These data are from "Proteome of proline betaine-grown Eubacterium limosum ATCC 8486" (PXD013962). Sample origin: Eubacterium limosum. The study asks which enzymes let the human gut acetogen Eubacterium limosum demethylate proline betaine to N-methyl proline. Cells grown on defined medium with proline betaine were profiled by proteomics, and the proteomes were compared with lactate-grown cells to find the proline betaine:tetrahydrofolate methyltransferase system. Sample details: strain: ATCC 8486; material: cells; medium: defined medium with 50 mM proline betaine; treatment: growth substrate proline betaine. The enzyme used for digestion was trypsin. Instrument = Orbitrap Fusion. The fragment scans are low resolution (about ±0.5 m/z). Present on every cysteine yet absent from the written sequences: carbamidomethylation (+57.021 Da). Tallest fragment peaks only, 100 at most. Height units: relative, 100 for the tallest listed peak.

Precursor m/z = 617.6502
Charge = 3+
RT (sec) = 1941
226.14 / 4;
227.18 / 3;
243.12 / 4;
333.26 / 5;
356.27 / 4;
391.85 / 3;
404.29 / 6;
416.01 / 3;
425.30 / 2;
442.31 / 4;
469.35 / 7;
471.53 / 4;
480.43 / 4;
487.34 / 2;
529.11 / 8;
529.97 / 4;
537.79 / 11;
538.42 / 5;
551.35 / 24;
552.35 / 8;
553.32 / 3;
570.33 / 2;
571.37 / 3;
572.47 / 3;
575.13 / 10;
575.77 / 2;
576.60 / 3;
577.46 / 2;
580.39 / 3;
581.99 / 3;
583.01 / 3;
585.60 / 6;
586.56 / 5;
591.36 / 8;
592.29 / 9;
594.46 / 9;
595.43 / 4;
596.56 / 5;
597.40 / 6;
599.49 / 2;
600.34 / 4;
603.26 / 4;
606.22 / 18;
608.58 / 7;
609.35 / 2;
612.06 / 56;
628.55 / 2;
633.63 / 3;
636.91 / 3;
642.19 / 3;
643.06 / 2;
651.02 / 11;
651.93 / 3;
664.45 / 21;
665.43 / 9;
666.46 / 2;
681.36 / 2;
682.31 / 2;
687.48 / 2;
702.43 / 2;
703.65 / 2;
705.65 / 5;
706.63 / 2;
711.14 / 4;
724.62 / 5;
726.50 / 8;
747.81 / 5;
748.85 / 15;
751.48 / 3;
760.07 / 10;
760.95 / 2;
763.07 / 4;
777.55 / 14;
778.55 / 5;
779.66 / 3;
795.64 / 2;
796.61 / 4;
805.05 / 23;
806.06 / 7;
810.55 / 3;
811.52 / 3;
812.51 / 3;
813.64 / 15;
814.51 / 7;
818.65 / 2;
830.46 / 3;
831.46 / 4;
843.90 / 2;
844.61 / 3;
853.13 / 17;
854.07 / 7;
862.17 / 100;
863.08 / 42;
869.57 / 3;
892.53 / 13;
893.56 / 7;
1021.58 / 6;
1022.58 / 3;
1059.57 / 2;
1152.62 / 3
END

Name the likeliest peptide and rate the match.
- KPTDKEMEDLLFAWK - 99%

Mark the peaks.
[(226.14, "b_2"), (333.26, "y_2"), (404.29, "y_3"), (442.31, "b_4"), (537.79, "b_9²⁺"), (551.35, "y_4"), (570.33, "b_5"), (575.13, "y_14³⁺"), (594.46, "b_10²⁺"), (612.06, "p-H2O³⁺"), (651.02, "b_11²⁺"), (664.45, "y_5"), (665.43, "y_5 M+1"), (760.07, "b_13²⁺"), (777.55, "y_6"), (778.55, "y_6 M+1"), (813.64, "y_13²⁺"), (830.46, "b_7"), (853.13, "b_14²⁺ or y_14-H2O²⁺"), (862.17, "y_14²⁺"), (892.53, "y_7"), (893.56, "y_7 M+1"), (1021.58, "y_8"), (1022.58, "y_8 M+1"), (1152.62, "y_9")]

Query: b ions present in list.
b2, b4, b5, b7, b9, b10, b11 and b13.

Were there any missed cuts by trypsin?
1 left uncut: after K5.